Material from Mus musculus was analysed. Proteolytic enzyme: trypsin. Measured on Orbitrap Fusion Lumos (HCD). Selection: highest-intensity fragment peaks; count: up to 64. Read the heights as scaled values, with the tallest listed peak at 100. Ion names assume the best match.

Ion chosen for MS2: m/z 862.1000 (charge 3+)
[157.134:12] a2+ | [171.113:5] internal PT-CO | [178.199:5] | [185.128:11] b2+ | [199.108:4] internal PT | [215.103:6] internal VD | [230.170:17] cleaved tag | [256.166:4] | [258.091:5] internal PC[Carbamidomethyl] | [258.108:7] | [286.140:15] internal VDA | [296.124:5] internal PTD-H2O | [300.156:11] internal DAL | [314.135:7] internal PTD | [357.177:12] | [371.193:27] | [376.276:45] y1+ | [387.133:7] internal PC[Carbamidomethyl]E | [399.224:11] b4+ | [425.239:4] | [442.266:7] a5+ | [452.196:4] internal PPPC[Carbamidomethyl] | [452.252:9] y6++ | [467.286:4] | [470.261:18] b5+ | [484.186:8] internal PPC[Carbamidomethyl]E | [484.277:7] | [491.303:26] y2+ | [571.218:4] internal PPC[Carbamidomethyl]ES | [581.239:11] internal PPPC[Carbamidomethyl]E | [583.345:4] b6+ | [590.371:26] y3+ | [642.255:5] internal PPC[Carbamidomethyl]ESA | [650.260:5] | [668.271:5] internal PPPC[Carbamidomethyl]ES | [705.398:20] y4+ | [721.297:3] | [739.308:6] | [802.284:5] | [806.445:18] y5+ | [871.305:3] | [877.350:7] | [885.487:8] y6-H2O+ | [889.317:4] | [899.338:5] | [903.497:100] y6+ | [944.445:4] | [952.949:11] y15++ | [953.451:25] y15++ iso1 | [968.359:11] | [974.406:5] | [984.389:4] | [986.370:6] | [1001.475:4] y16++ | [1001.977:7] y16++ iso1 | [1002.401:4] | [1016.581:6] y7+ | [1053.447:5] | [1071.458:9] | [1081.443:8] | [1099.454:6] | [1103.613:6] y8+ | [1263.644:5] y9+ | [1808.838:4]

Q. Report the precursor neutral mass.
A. 2583.278 Da, found by subtracting 1.00728 from the m/z and multiplying the difference by 3.

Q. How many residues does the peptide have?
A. It has 22 residues.

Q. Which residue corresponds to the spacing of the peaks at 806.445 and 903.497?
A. Here the gap is 97.052, a match for proline (P) with its residue mass of 97.053.

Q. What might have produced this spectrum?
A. AIVDALPPPC[Carbamidomethyl]ESAC[Carbamidomethyl]SLPTDVDK[TMT6plex] [confident]

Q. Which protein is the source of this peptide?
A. Inorganic pyrophosphatase (Ppa1, Q9D819), residues 261 to 282.

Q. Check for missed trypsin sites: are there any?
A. Zero.

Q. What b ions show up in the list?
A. b2, b4, b5 and b6.